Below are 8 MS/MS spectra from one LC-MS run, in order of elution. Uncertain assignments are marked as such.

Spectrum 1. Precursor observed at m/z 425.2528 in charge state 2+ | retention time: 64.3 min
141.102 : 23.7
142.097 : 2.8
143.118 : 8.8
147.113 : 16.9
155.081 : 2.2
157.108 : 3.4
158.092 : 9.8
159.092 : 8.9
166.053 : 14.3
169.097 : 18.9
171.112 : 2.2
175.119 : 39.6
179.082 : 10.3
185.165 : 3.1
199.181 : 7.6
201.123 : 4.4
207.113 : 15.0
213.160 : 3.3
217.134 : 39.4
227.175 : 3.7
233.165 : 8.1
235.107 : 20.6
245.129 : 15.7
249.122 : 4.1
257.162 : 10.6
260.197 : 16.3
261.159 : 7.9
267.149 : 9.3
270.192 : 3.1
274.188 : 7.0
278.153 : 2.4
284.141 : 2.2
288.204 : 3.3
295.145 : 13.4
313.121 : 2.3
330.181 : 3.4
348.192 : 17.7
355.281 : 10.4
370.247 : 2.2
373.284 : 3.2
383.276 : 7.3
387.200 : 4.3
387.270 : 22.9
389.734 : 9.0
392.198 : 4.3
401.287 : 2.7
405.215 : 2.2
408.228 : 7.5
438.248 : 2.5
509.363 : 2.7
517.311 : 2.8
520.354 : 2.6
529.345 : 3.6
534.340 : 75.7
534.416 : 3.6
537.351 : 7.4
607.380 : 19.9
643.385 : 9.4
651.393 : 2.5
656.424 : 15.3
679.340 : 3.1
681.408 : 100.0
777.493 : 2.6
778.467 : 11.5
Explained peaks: y5 (681.408); y4 (534.340); y1 (175.119); int. PF-CO (217.134); a2 (141.102); y3 (387.270); b2 (169.097); int. PF (245.129); int. FF (295.145); y6 (778.467); y2-NH3 (257.162); y1-NH3 (158.092); int. FF-CO (267.149); y6++ (389.734); int. FI-CO (233.165); int. FI (261.159); int. FFI (408.228); y2 (274.188); int. PFF (392.198); y1-H2O (157.108); int. IV (213.160); int. IV-CO (185.165); y4-NH3 (517.311); y3-NH3 (370.247)
Proposed peptide: APFFIVR
Certainty: almost certain
Not ruled out: none close

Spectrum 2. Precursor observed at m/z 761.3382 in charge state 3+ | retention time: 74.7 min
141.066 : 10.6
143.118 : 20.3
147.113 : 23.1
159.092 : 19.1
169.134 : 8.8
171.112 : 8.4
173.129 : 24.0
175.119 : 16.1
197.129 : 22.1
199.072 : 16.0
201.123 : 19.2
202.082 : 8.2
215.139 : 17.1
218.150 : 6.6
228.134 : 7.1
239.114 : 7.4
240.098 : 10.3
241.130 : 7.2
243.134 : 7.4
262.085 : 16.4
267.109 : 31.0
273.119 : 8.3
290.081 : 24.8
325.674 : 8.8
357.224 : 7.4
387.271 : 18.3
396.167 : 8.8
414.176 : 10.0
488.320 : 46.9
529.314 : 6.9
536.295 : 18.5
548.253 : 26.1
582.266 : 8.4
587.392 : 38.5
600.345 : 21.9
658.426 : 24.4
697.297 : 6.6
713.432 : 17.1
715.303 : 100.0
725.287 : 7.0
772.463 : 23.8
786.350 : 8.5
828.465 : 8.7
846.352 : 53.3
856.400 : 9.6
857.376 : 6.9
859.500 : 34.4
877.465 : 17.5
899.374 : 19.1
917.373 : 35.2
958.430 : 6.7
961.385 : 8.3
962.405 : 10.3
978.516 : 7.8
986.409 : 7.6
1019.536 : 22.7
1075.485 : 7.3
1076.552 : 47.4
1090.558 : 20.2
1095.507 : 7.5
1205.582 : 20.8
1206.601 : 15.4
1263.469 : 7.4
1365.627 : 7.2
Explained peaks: b6 (715.303); b7 (846.352); y10 (1076.552); y4 (488.320); y5 (587.392); b8 (917.373); y8 (859.500); b2 (267.109); int. C[+57.0215]E (290.081); y6 (658.426); int. VT-CO (173.129); y7 (772.463); y9 (1019.536); y11 (1205.582); int. AV-CO (143.118); int. VT (201.123); b8-H2O (899.374); y3 (387.271); int. C[+57.0215]E-CO (262.085); b3 (414.176); b3-H2O (396.167); b5-H2O (582.266); int. AV (171.112); int. SNA (273.119); int. SN (202.082); a2 (239.114); int. VTR (357.224); b11 (1263.469); y12 (1365.627); b6-H2O (697.297)
Proposed peptide: HEFSVDMAC[+57.0215]EGC[+57.0215]SNAVTRVL
Certainty: almost certain
Not ruled out: none close

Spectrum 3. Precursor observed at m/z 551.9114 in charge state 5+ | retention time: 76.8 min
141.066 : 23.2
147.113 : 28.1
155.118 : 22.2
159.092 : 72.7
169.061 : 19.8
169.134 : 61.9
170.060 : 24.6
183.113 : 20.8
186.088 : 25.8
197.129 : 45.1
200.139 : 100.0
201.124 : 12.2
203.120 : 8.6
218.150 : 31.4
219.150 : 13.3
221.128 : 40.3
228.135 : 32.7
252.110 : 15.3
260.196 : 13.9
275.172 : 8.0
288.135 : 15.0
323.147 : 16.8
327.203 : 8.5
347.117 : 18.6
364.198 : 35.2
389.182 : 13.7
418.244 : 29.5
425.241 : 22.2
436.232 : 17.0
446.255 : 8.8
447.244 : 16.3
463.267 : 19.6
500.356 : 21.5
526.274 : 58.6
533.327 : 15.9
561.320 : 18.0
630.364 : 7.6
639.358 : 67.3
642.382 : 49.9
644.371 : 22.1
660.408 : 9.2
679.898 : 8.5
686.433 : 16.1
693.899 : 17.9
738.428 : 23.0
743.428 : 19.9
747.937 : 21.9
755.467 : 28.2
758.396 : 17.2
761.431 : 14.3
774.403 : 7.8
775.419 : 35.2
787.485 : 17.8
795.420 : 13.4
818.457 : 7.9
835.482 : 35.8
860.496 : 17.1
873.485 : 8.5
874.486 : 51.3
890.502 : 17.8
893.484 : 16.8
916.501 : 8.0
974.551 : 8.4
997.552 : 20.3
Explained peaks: y7 (639.358); y6 (526.274); y9 (835.482); int. IGG (228.135); y9++ (418.244); y1 (147.113); b2 (186.088); y8 (738.428); y15++ (747.937); b21+++ (743.428); b2-NH3 (169.061); y18++ (890.502); int. GGHA (323.147); int. GGH (252.110); int. VIGG (327.203); y3 (275.172); y9-NH3 (818.457)
Proposed peptide: ANTFVAELKGLDPARVHVPVIGGHAGK isolated at M+2
Certainty: highly likely
Not ruled out: none close

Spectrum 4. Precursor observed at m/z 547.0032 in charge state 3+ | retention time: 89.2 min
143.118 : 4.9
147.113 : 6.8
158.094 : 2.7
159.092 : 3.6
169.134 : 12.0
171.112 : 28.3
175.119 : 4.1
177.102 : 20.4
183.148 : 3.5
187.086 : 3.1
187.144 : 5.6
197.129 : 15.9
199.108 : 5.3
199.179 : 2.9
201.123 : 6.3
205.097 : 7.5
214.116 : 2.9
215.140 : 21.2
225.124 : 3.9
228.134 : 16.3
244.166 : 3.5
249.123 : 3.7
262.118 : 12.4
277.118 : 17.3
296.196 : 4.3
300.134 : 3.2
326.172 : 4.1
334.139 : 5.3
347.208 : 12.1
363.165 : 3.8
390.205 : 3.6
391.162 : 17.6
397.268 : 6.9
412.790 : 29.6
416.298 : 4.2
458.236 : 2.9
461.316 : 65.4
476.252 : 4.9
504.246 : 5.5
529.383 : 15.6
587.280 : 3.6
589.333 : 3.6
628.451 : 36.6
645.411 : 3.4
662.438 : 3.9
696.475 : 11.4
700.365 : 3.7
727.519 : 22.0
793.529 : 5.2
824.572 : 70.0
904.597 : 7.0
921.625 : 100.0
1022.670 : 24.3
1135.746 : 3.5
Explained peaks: y8 (921.625); y7 (824.572); y8++ (461.316); y5 (628.451); y7++ (412.790); b2 (171.112); y9 (1022.670); y6 (727.519); int. IT (215.140); int. GF-CO (177.102); int. GGFE (391.162); int. FE (277.118); b3 (228.134); int. PV (197.129); y4 (529.383); int. GGF (262.118); int. PV-CO (169.134); int. GF (205.097); y8-NH3 (904.597); y1 (147.113); int. IT-CO (187.144); b5 (504.246); int. TP (199.108); int. GFE (334.139); a5 (476.252); a2 (143.118); int. PVV (296.196); y3 (416.298); int. PPVVLR (662.438); b7-H2O (700.365); int. FE-CO (249.123); int. FEI (390.205); y10 (1135.746)
Proposed peptide: LGGFEITPPVVLRLK
Certainty: almost certain
Not ruled out: none close

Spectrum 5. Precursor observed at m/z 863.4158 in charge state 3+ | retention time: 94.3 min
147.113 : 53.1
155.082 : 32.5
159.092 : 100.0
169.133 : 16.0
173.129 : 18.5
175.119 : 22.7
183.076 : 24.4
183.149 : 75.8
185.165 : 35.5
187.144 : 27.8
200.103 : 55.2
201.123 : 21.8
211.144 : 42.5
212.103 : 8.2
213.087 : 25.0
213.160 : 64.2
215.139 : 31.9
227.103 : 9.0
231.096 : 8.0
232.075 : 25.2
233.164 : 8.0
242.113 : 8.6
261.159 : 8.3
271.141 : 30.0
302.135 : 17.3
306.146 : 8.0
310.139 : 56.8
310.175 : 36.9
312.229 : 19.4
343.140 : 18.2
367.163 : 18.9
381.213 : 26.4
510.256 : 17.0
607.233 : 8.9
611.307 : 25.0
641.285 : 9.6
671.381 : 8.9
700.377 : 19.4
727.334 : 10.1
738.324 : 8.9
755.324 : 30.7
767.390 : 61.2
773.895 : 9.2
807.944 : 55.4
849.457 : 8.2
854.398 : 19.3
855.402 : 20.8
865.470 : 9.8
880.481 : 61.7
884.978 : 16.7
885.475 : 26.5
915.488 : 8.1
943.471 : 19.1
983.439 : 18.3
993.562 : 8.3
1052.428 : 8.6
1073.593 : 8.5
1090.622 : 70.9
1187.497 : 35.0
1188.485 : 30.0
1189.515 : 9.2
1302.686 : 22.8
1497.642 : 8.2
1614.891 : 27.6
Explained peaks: W immonium (159.092); y10 (1090.622); y8 (880.481); y7 (767.390); int. PPD (310.139); y1 (147.113); y2 (310.175); b10 (1187.497); b6 (755.324); y3 (381.213); y5 (611.307); y12 (1302.686); b7 M+1 (855.402); y13++ (700.377); b7 (854.398); int. GPPD (367.163); b8 (983.439); b3-H2O (343.140); int. TEA (302.135); y4 (510.256); a6 (727.334); y10-NH3 (1073.593); y9 (993.562)
Proposed peptide: SSWWAHVEM[+15.9949]GPPDPILGVTEAYK isolated at M+2
Certainty: almost certain
Not ruled out: none close

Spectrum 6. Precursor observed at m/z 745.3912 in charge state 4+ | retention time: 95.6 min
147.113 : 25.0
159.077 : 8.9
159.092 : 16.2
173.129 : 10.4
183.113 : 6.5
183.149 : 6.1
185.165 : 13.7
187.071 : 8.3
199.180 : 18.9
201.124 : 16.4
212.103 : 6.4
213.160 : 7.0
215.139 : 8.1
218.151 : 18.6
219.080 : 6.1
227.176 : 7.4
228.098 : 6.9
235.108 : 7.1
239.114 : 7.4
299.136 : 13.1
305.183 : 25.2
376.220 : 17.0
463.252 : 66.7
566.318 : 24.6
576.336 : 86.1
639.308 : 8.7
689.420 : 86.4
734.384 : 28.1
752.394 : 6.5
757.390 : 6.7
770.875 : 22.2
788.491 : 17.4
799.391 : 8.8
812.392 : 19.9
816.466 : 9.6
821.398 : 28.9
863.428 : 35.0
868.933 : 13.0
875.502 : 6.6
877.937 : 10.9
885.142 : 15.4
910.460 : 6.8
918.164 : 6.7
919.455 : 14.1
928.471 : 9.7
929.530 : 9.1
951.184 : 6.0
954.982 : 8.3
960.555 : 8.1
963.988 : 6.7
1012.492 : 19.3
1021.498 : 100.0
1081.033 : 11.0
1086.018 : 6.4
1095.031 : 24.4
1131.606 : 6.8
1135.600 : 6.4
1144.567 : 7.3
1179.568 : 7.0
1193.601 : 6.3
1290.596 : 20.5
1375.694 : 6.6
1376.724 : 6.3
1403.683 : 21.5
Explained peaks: b18++ (1021.498); y7 (689.420); y6 (576.336); y5 (463.252); b7 (863.428); b14++ (821.398); b6 (734.384); y3 (305.183); y1 (147.113); b19++ (1095.031); b13++ (770.875); b12 (1403.683); b11 (1290.596); b14-H2O++ (812.392); b18-H2O++ (1012.492); int. II-CO (199.180); y2 (218.151); y8 (788.491); y4 (376.220); b2 (201.124); b16-H2O++ (919.455); int. VI-CO (185.165); int. PNS (299.136); b15-H2O++ (868.933); b15++ (877.937); a2 (173.129); b16++ (928.471); int. SA (159.077); b17-H2O++ (954.982); int. AD (187.071); int. TL (215.139); int. II (227.176); int. HT (239.114); b20++ (1144.567); int. VI (213.160); b17++ (963.988); a12 (1375.694); b2-H2O (183.113); int. PN (212.103); b19-H2O++ (1086.018)
Proposed peptide: ISYRVDEPNSELHTLTADFVIISASAK isolated at M+2
Certainty: almost certain
Not ruled out: none close

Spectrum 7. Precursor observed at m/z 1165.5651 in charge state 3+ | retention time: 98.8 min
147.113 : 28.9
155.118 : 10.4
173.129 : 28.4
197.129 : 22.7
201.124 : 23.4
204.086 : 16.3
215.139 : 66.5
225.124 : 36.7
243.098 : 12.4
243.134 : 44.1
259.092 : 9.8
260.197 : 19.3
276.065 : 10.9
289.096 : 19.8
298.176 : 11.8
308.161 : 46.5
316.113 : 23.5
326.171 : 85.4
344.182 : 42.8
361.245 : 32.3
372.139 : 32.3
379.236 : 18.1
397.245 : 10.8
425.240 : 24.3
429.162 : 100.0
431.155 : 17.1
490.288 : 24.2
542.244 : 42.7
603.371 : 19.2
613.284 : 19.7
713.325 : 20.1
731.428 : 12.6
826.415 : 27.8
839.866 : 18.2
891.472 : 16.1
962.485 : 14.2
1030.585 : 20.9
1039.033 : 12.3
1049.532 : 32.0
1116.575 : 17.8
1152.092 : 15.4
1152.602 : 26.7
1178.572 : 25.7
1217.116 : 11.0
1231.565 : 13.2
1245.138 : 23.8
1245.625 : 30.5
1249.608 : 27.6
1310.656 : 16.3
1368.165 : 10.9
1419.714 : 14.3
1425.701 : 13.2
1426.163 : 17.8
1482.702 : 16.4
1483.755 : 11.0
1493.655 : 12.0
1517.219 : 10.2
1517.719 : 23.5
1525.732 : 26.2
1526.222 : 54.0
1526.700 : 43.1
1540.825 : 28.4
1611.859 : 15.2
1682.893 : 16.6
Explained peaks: b3-H2O (326.171); a2 (215.139); y28++ M+1 (1526.222); b2 (243.134); b3 (344.182); b2-H2O (225.124); y3 (361.245); y9 (1049.532); y1 (147.113); int. TV-CO (173.129); y11 (1249.608); y21++ M+1 (1152.602); y28++ (1525.732); y10 (1178.572); b4-H2O (425.240); y4 (490.288); y23++ (1245.138); y28-NH3++ M+1 (1517.719); int. TV (201.124); int. C[+57.0215]Q (289.096); y2 (260.197); y5 (603.371); y20++ (1116.575); int. SNND (431.155); y24++ (1310.656); y7 (891.472); y21++ (1152.092); y13 (1419.714); y8 (962.485); y6 (731.428); y25++ (1368.165); y28-NH3++ (1517.219)
Proposed peptide: ELTVSNNDMGEAGVRVLC[+57.0215]QGLAESAC[+57.0215]QLETLK isolated at M+2
Certainty: more likely than not
Not ruled out: ELTVSNN[+0.9840]DMGEAGVRVLC[+57.0215]QGLAESAC[+57.0215]QLETLK isolated at M+1 - less likely; ELTVSN[+0.9840]NDMGEAGVRVLC[+57.0215]QGLAESAC[+57.0215]QLETLK isolated at M+1 - less likely

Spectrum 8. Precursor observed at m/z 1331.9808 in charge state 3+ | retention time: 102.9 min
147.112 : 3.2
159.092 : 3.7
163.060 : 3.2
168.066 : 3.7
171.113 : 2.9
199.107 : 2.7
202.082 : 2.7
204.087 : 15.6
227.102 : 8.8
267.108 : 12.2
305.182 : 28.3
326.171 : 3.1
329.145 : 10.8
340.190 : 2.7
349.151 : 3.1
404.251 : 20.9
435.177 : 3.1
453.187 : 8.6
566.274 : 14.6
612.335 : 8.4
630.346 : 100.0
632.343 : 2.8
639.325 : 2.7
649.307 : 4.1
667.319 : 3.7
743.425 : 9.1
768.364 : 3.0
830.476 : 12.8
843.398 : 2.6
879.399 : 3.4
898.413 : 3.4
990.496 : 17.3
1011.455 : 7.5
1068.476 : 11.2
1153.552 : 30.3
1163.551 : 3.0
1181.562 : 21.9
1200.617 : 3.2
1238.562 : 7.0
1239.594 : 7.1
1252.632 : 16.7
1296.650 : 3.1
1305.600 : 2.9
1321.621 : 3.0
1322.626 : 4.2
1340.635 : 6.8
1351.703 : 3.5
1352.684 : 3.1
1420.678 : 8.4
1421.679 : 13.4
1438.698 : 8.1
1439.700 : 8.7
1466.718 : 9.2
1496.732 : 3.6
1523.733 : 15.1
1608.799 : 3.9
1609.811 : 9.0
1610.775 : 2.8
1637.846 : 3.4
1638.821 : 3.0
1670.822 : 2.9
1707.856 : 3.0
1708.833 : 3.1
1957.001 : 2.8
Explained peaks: y6 (630.346); y10 (1153.552); y3 (305.182); b10 (1181.562); y4 (404.251); y9 (990.496); y11 (1252.632); y14 (1523.733); b4 (566.274); b13-NH3 (1421.679); y8 (830.476); b2 (267.108); b9 (1068.476); int. AQE (329.145); y13 (1466.718); y7 (743.425); b15 M+1 (1609.811); int. PE (227.102); b13 M+1 (1439.700); b3 (453.187); y6-H2O (612.335); b27++ (1420.678); b13 (1438.698); b8 (1011.455); b11 (1238.562); b5-H2O (649.307); b15 (1608.799); b5 (667.319); W immonium (159.092); y12 (1351.703); b7-H2O (879.399); y1 (147.112); int. PEV (326.171); b3-H2O (435.177); b6 (768.364); b25++ (1321.621); b10-H2O (1163.551); y16 (1707.856); int. GI (171.113); a5 (639.325); int. PE-CO (199.107)
Proposed peptide: HEWITTENGIGTVGISN[+0.9840]FAQEALGDVVYC[+57.0215]SLPEVGTK isolated at M+1
Certainty: about even
Not ruled out: HEWITTENGIGTVGISNFAQEALGDVVYC[+57.0215]SLPEVGTK isolated at M+2 - less likely; HEWITTENGIGTVGISNFAQ[+0.9840]EALGDVVYC[+57.0215]SLPEVGTK isolated at M+1 - less likely

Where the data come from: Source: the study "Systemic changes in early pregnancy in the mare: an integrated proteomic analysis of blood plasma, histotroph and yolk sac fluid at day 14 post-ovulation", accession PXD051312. Biological source: Equus caballus. The peptides come from proteins digested with trypsin. Ions fragmented via HCD.